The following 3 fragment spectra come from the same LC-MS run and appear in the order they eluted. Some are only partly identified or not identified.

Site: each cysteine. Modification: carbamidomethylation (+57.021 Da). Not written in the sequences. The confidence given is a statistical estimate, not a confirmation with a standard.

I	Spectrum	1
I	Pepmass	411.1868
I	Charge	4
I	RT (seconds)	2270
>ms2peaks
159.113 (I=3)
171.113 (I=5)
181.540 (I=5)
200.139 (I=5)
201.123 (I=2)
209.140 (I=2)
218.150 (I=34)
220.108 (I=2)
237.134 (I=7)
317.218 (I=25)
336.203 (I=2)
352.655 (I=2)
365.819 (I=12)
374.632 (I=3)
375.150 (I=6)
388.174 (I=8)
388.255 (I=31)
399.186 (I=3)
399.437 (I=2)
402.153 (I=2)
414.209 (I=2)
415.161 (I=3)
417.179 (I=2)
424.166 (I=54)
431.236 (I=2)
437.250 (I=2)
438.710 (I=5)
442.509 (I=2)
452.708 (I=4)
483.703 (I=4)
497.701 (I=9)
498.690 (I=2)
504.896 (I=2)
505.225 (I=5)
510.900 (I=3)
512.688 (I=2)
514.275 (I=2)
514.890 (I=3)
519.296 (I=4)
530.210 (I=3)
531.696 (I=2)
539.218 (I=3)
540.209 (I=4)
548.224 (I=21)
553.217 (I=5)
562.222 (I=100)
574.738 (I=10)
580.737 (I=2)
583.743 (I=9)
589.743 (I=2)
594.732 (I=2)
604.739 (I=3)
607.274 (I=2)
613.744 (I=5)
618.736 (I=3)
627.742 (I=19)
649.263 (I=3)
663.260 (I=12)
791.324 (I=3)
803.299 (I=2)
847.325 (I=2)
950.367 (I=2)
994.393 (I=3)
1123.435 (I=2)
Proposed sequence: VHVTQEDFEMAVAK, carrying a calcium ion in place of two protons (+37.947 Da) at an undetermined site (0.90)
Species: Homo sapiens | Neutral mass: 1640.718 Da
Annotation: y2 218.150 | y3 317.218 | y3^2 159.113 | y4 388.255 | y5 519.296 | y9^2 539.218 | y13^3 514.890 | b2 237.134 | b3 336.203 | b4 437.250 | b7 847.325 | b7^2 424.166 | b8 994.393 | b8^2 497.701 | b9 1123.435 | b9^2 562.222 | b10^2 627.742 | b11^2 663.260 | y2-H2O 200.139 | y2-NH3 201.123 | y9-H2O^2 530.210 | y10-NH3^2 594.732 | b7-H2O^2 415.161 | b9-H2O^2 553.217 | b10-H2O^2 618.736 | a2 209.140 | internal AV 171.113

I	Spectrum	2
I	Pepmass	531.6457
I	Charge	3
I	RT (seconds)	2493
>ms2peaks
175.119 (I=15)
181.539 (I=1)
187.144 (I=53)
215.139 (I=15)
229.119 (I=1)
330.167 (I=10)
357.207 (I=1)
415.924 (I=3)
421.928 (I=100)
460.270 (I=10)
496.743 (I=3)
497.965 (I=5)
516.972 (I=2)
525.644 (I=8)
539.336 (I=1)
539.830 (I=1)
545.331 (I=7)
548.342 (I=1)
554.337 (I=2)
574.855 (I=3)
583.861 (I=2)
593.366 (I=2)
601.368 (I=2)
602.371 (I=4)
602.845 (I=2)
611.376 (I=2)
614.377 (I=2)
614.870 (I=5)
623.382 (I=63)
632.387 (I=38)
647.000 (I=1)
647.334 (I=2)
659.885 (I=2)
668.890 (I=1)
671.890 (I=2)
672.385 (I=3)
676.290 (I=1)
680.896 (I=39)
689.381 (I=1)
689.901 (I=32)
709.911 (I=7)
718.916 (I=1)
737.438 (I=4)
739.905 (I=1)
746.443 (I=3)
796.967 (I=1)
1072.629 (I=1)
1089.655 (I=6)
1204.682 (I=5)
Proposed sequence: TLDPALLRPGRLDR (0.50) or TLDPALIRPGRIDR (0.50)
Neutral mass: 1591.915 Da
Annotation for the first candidate: y1 175.119 | y6^2 357.207 | y9^2 548.342 | y10^2 583.861 | y11^2 632.387 | y11^3 421.928 | y12^2 689.901 | y12^3 460.270 | y13^2 746.443 | y13^3 497.965 | b2 215.139 | b3 330.167 | b13^2 709.911 | y9-H2O^2 539.336 | y9-NH3^2 539.830 | y10-H2O^2 574.855 | y11-H2O^2 623.382 | y12-H2O^2 680.896 | y13-H2O^2 737.438 | a2 187.144 | prec-H2O^3 525.644 | prec^2 796.967 | internal LD 229.119

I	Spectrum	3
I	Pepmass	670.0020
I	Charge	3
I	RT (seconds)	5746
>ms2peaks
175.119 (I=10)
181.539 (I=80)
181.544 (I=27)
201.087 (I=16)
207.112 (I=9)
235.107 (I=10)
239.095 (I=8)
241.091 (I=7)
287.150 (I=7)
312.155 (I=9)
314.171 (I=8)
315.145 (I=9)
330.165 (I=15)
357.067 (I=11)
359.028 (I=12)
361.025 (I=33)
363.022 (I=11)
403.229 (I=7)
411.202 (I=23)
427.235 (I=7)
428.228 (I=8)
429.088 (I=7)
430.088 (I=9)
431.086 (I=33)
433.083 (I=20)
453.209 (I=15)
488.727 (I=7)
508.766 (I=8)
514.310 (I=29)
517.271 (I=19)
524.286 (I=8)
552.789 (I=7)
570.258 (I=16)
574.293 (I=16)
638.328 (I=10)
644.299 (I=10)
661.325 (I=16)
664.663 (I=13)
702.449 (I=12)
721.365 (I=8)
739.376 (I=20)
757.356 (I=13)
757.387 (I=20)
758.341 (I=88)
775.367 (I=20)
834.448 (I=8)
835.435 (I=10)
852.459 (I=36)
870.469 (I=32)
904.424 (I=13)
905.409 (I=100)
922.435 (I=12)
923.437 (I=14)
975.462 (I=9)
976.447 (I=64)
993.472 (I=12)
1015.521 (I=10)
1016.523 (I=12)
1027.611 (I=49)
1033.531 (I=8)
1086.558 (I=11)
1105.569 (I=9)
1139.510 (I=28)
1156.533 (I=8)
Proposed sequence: no reliable match
Neutral mass: 2006.984 Da

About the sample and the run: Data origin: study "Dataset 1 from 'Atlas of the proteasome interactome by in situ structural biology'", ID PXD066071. Organism of origin: Homo sapiens. In situ photo-crosslinking (SDA, UV) of HCT116 cells with a tagged proteasome subunit, followed by pull-down and crosslinking mass spectrometry to map proteasome interactions. These runs are size-exclusion fractions of enriched crosslinked peptides from the 26S proteasome, measured with a BoxCar method. Recorded for this sample: treatment: in situ SDA crosslinking with UV; fraction: SEC fraction 9. Peptides were produced with trypsin as the protease. These spectra were measured on Orbitrap Eclipse.